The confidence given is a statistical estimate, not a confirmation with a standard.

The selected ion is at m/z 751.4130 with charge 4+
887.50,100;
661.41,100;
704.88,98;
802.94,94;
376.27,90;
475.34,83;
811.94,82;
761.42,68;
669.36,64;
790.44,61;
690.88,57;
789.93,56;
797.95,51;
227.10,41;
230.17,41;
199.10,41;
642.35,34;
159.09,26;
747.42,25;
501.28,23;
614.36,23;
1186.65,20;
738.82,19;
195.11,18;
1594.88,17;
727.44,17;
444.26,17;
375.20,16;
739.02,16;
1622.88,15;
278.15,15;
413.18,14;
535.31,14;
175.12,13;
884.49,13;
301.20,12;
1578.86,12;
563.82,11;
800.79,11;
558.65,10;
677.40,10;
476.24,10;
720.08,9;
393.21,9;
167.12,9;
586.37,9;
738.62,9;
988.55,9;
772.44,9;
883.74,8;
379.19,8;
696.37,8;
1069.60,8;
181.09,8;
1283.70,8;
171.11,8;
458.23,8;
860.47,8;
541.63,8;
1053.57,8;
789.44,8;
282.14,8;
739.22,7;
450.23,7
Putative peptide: [+229.1629]-AAEILARDGPNALTPPPTTPEWVK[+229.1629] (99%)
Molecular formula: C131[13C]8H222N32[15N]2O39; Calculated mass: 3001.6643 Da; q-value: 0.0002; Protein: Sodium/potassium-transporting ATPase subunit alpha-1 (Atp1a1, Q8VDN2); Position in protein: 68-91; Protein's organism: Mus musculus; Observed mass: 3001.623 Da; Stretches of unproven order: A2-E3, A6-D8, P10-N11, P17-T18, P20-E21
Fragment assignments:
| m/z | ion |
|---|---|
| 887.50 | y5 |
| 661.41 | y3 |
| 704.88 | b12^2 |
| 802.94 | b14-H2O^2 |
| 376.27 | y1 |
| 475.34 | y2 |
| 811.94 | b14^2 |
| 761.42 | b13^2 |
| 669.36 | b11^2 |
| 690.88 | y10^2 |
| 797.95 | y12^2 |
| 227.10 | int. PE |
| 230.17 | whole tag |
| 199.10 | int. TP |
| 642.35 | y9^2 |
| 159.09 | W immonium |
| 501.28 | b3 |
| 614.36 | b4 |
| 1186.65 | y8 |
| 195.11 | int. PP |
| 1594.88 | y12 |
| 727.44 | b5 |
| 444.26 | y5^2 |
| 1622.88 | b14 |
| 413.18 | int. PEW |
| 535.31 | b8^2 |
| 301.20 | b1 |
| 563.82 | b9^2 |
| 393.21 | int. TPPP |
| 167.12 | int. PP-CO |
| 586.37 | a4 |
| 988.55 | y6 |
| 772.44 | y4-H2O |
| 696.37 | b12-NH3^2 |
| 1069.60 | b8 |
| 181.09 | int. TP-H2O |
| 1283.70 | y9 |
| 171.11 | int. TP-CO |
| 860.47 | b15^2 |

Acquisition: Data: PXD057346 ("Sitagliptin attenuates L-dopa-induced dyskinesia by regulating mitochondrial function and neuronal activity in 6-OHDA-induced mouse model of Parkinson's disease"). The sample comes from Mus musculus. Recorded for this sample: run type: fraction series; material: striatum; mixed conditions: vehicle + L-dopa and sitagliptin + L-dopa; fraction: fraction 07. Enzyme used for proteolysis: trypsin. Spectra were acquired by HCD fragmentation; the instrument was Orbitrap Exploris 240.